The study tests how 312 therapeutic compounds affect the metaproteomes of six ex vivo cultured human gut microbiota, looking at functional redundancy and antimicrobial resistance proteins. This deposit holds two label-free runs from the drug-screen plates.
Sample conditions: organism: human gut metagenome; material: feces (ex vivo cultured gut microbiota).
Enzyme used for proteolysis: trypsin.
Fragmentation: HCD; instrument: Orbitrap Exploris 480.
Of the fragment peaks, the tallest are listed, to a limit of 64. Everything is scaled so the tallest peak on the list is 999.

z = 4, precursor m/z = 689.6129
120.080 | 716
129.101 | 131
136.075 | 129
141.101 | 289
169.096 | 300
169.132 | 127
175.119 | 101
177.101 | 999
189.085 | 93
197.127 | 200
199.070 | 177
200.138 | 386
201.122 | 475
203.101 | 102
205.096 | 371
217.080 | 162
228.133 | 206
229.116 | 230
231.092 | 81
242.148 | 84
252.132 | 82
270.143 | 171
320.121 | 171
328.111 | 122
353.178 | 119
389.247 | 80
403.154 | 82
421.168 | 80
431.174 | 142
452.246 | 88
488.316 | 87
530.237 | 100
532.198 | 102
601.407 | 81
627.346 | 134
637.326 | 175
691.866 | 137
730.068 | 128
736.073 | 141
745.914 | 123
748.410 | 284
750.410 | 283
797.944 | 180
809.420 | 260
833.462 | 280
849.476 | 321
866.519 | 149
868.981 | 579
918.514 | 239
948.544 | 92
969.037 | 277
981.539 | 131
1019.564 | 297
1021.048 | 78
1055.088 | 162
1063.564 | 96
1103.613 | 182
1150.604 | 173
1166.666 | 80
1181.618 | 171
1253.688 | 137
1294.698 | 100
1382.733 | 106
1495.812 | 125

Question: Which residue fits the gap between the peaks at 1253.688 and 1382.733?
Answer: Peak-to-peak difference 129.045; matches glutamate (E), residue mass 129.043.

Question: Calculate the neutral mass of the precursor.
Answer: 2754.422 Da, i.e. (m/z − 1.00728) × 4.

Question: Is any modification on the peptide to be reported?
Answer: The answer is no.

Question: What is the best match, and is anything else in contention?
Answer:
1. GFDTEPATTVAAVLESGKDHQIVTLR [99%]

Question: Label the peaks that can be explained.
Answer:
120.080,imm(F)
141.101,int(PA-CO)
169.096,int(PA)
175.119,y1
177.101,a2
189.085,int(DT-CO)
199.070,int(DT-H2O)
201.122,int(TV)
203.101,int(TT)
205.096,b2
217.080,int(DT)
242.148,int(QI)
252.132,int(PAT-H2O)
270.143,int(PAT)
320.121,b3
389.247,y3
403.154,b4-H2O
421.168,b4
488.316,y4
532.198,b5-H2O
627.346,y11 2+
691.866,y12 2+
736.073,y21 3+
748.410,y13 2+
797.944,y14 2+
833.462,y15 2+
866.519,y7
868.981,y16 2+
918.514,y17 2+
969.037,y18 2+
981.539,y8
1019.564,y19 2+
1055.088,y20 2+
1103.613,y21 2+
1166.666,y10
1253.688,y11
1382.733,y12
1495.812,y13